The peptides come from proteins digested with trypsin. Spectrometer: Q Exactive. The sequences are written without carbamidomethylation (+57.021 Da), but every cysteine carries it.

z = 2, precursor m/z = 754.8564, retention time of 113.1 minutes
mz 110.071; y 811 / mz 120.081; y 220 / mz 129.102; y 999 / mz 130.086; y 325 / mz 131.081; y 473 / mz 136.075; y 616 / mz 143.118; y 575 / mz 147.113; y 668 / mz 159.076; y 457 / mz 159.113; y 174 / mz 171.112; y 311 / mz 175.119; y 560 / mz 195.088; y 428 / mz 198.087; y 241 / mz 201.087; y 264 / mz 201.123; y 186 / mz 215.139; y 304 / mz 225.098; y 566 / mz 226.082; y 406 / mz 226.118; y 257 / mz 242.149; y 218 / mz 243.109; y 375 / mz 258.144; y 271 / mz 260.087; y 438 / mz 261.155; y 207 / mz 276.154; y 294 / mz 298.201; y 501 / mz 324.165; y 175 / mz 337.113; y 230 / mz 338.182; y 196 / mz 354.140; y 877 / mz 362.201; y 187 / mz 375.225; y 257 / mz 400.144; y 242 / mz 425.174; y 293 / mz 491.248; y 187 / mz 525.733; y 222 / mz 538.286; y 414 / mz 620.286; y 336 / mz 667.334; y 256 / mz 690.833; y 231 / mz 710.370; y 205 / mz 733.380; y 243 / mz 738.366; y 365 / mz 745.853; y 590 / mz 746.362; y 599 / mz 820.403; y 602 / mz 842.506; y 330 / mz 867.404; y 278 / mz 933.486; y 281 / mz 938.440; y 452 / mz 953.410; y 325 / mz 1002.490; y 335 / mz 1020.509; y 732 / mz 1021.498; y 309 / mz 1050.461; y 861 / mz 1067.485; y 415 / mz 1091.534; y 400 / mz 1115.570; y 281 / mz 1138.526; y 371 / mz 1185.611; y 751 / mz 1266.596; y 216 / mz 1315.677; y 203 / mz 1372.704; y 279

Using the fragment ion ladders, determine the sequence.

The neutral mass of the precursor (m/z 754.8564, 2+) is 1507.698 Da.

The y-ion series, read from the C-terminus, with a start of 19.018 (water plus a proton):
y1 147.113: +128.095 = K
y2 261.155: +114.042 = N
y3 362.201: +101.046 = T
y4 491.248: +129.047 = E
y5 620.286: +129.038 = E
y6 733.380: +113.094 = L/I
y7 820.403: +87.023 = S
y8 933.486: +113.083 = L/I
y9 1020.509: +87.023 = S
Delta mass, final y ion to intact peptide (MH+): 488.20 = an unassigned stretch

Result: (488.20 Da)SLSLEETNK, incomplete where a mass is shown. L is written for L/I.

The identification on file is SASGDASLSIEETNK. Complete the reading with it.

488.20 Da is SASGDA, whose residues add up to 488.187.
The peptide's calculated mass is 1507.700 Da.

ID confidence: almost certain
Ions assigned:
129.102 → y1-H2O
130.086 → y1-NH3
131.081 → a2
147.113 → y1
159.076 → b2
260.087 → SGD internal
261.155 → y2
362.201 → y3
400.144 → b5-H2O
491.248 → y4
620.286 → y5
733.380 → y6
745.853 → precursor-H2O++
820.403 → y7
933.486 → y8
1020.509 → y9
Another precursor seems to contribute: QNQAEAEAEYVEK/2 at m/z 754.85, with b2 243.109, y2 276.154, y3 375.225, y4 538.286, y6 738.366, y7 867.404, y8 938.440, y9 1067.485, y10 1138.526